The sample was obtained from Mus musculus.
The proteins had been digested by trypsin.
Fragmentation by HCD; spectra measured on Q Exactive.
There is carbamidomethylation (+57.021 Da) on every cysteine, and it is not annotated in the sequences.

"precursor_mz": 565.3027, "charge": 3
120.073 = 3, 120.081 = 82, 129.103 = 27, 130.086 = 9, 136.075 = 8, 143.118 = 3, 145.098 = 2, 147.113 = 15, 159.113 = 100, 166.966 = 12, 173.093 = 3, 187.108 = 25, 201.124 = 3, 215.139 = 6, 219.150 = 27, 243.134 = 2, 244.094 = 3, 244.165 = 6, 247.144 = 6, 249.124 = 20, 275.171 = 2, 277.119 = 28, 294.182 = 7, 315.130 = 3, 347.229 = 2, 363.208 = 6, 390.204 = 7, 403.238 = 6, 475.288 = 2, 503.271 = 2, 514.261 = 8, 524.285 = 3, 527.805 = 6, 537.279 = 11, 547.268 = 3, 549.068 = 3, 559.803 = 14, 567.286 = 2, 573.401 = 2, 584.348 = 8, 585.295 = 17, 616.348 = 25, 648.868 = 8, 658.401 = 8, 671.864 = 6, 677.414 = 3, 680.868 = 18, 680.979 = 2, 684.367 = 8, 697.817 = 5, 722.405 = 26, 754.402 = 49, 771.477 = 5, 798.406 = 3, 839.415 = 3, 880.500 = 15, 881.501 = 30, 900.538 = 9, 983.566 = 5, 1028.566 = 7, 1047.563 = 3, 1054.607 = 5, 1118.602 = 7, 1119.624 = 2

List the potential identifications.
1) SVFEIAM[+15.9949]ELNRLQK (very high)

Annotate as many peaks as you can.
immonium F 120.08 | y_1-18 129.10 | y_1-17 130.09 | y_1 147.11 | a_2 159.11 | b_2 187.11 | int(EI-28) 215.14 | int(VF-28) 219.15 | int(EI) 243.13 | int(VF) 247.14 | int(FE-28) 249.12 | y_2 275.17 | int(FE) 277.12 | int(FEI) 390.20 | y_12^3 503.27 | y_8^2 524.29 | y_9-64^2 527.81 | y_9^2 559.80 | y_10-64^2 584.35 | y_10^2 616.35 | y_11-64^2 648.87 | y_5 658.40 | y_11-18^2 671.86 | y_11^2 680.87 | y_12-64^2 722.41 | y_12^2 754.40 | y_8-64 983.57 | y_8 1047.56 | y_9-64 1054.61 | y_9 1118.60